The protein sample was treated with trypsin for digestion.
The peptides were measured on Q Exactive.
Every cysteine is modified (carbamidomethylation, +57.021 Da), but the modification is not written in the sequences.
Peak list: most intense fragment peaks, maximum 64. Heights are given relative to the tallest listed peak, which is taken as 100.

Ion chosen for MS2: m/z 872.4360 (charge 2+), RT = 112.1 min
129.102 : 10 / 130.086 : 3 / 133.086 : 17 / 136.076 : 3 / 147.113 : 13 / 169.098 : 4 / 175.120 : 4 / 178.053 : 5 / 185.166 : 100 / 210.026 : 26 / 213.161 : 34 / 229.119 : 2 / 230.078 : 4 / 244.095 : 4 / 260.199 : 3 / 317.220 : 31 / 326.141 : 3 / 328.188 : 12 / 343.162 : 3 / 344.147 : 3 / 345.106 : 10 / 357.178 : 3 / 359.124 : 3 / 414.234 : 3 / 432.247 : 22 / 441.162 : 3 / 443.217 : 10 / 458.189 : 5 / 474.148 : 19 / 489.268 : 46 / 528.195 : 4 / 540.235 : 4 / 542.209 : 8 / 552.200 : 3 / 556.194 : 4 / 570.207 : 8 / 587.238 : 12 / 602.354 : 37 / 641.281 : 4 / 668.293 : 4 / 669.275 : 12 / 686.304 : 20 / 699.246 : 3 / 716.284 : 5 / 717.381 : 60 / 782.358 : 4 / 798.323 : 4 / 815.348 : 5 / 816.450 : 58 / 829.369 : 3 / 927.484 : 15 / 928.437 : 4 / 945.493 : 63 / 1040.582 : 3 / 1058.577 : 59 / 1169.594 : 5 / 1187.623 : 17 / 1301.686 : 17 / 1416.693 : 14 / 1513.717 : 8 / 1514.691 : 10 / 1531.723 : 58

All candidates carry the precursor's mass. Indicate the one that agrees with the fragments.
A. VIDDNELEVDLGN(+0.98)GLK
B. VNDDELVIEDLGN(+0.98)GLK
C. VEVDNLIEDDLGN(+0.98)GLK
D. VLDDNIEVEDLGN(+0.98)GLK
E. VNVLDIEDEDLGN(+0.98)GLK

Candidate A: VIDDNELEVDLGN(+0.98)GLK. Per candidate, the matched b and y ions number 18 for A, 9 for B, 12 for C, 14 for D and 7 for E.

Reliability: almost certain, 99%
Matched peaks: 129.102 [y1-H2O], 130.086 [y1-NH3], 147.113 [y1], 185.166 [a2], 213.161 [b2], 229.119 [int. ID], 230.078 [int. DN], 244.095 [int. NE], 260.199 [y2], 317.220 [y3], 328.188 [b3], 343.162 [int. LGN(+0.98)G], 344.147 [int. IDD], 345.106 [int. DDN], 357.178 [int. NEL], 359.124 [int. DNE], 414.234 [y4-H2O], 432.247 [y4], 443.217 [b4], 458.189 [int. IDDN], 474.148 [int. DDNE], 489.268 [y5], 540.235 [b5-NH3], 602.354 [y6], 668.293 [b6-H2O], 669.275 [b6-NH3], 686.304 [b6], 717.381 [y7], 782.358 [b7-NH3], 816.450 [y8], 927.484 [y9-H2O], 928.437 [b8], 945.493 [y9], 1058.577 [y10], 1187.623 [y11], 1416.693 [y13], 1513.717 [y14-H2O], 1514.691 [y14-NH3], 1531.723 [y14]